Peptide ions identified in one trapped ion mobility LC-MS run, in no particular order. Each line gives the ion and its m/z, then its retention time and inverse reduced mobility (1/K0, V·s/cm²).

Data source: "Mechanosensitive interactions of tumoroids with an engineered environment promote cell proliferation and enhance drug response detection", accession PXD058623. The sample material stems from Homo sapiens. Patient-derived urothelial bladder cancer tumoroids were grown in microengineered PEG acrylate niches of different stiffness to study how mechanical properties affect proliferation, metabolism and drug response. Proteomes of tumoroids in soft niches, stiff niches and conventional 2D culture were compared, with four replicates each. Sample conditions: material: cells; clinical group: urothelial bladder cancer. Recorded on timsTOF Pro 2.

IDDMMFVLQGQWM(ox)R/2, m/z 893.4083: 40.2 min, 1/K0 1.070
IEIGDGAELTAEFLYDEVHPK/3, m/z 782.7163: 41.7 min, 1/K0 1.024
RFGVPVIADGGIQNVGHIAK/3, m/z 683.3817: 29.6 min, 1/K0 1.003
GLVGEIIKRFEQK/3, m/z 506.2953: 36.8 min, 1/K0 0.768
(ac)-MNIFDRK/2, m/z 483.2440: 30.3 min, 1/K0 0.797
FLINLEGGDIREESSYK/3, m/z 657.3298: 32.0 min, 1/K0 0.864
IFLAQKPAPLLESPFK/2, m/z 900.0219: 34.3 min, 1/K0 1.142
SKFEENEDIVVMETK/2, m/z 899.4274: 22.9 min, 1/K0 1.076
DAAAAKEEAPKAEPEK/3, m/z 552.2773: 6.6 min, 1/K0 0.859
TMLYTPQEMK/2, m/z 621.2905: 22.7 min, 1/K0 0.901
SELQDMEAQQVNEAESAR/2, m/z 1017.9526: 23.6 min, 1/K0 1.106
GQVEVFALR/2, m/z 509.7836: 28.6 min, 1/K0 0.819
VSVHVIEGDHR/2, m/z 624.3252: 10.4 min, 1/K0 0.908
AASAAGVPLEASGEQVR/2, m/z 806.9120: 19.5 min, 1/K0 1.005
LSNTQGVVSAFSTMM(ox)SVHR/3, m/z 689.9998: 30.2 min, 1/K0 0.920
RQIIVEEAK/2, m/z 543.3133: 10.0 min, 1/K0 0.857
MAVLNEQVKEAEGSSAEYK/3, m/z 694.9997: 20.5 min, 1/K0 0.925
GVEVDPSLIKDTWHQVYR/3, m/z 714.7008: 32.9 min, 1/K0 0.894
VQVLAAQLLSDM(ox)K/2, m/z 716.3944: 32.6 min, 1/K0 1.000
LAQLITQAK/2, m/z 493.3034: 18.2 min, 1/K0 0.799
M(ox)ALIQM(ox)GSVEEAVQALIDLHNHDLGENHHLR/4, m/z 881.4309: 40.0 min, 1/K0 1.024
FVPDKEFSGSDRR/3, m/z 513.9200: 11.7 min, 1/K0 0.792
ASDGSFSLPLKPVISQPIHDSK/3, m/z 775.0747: 30.7 min, 1/K0 1.019
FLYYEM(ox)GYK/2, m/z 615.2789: 24.3 min, 1/K0 0.887
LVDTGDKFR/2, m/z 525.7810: 11.1 min, 1/K0 0.861
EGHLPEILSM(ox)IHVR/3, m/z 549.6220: 31.4 min, 1/K0 0.831
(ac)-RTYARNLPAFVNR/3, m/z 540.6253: 33.8 min, 1/K0 0.778
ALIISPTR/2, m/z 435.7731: 21.5 min, 1/K0 0.778
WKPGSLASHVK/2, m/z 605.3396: 12.7 min, 1/K0 0.896
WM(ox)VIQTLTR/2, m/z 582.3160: 30.3 min, 1/K0 0.869
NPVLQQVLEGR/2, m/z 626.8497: 31.4 min, 1/K0 0.896
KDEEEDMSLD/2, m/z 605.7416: 14.7 min, 1/K0 0.865
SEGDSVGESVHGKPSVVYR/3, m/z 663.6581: 12.2 min, 1/K0 0.879
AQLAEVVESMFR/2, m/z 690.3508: 41.9 min, 1/K0 0.920
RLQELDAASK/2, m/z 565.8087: 10.0 min, 1/K0 0.840